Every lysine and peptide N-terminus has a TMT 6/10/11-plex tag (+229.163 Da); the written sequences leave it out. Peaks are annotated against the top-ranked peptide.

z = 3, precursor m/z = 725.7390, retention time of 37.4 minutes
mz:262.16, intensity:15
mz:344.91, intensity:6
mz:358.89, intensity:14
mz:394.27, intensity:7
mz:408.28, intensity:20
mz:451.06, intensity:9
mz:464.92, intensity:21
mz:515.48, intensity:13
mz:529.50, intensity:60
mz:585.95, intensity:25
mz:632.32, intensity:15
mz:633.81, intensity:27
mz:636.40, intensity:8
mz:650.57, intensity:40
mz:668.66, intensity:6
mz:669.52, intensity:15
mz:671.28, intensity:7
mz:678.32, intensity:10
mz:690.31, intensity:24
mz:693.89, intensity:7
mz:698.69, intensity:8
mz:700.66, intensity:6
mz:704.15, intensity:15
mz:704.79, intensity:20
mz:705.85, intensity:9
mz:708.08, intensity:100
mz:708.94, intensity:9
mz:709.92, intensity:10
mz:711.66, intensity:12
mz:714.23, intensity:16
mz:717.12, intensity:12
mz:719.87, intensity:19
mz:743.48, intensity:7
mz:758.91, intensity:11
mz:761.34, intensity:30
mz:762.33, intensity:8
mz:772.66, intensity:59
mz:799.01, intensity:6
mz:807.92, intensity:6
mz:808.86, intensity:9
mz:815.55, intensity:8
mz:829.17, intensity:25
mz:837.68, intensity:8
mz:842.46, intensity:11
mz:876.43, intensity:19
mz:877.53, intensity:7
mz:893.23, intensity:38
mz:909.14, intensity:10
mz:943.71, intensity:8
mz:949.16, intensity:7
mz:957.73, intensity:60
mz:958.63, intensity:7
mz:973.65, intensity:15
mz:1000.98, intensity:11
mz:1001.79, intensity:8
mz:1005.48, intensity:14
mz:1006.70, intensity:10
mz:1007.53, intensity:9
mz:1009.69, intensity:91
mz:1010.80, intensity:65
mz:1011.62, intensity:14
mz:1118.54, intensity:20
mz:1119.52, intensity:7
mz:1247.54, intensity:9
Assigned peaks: 708.08: b8^2, 529.50: b5^2, 957.73: b12^2, 772.66: b9^2, 650.57: b7^2, 893.23: b11^2, 761.34: y6, 585.95: b6^2, 829.17: b10^2, 464.92: b4^2, 408.28: b3^2, 1118.54: y9, 876.43: y7, 719.87: precursor-H2O^3, 632.32: y5, 262.16: y2, 1005.48: y8, 358.89: b2^2, 1000.98: b13^2, 909.14: y13^2, 1247.54: y10, 762.33: y6 isotope, 815.55: b3, 1119.52: y9 isotope, 877.53: y7 isotope, 743.48: y6-H2O
Candidate sequences:
1) EKVLELEDELQESR | very high
PTMs: only the fixed ones; Chemical formula: C88[13C]8H161N21[15N]2O33; Calculated monoisotopic mass: 2174.1836 Da; Share of listed intensity explained: 55%; Bonds covered: 13 of 13; Organism: Homo sapiens; Neutral mass: 2174.195 Da

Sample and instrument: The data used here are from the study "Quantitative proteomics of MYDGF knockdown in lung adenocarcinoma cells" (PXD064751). Sample origin: Homo sapiens. Enzymatic digestion was performed using trypsin. Instrument: Orbitrap Fusion Lumos; fragmentation: CID. Expect fragment mass errors of up to 0.5 m/z.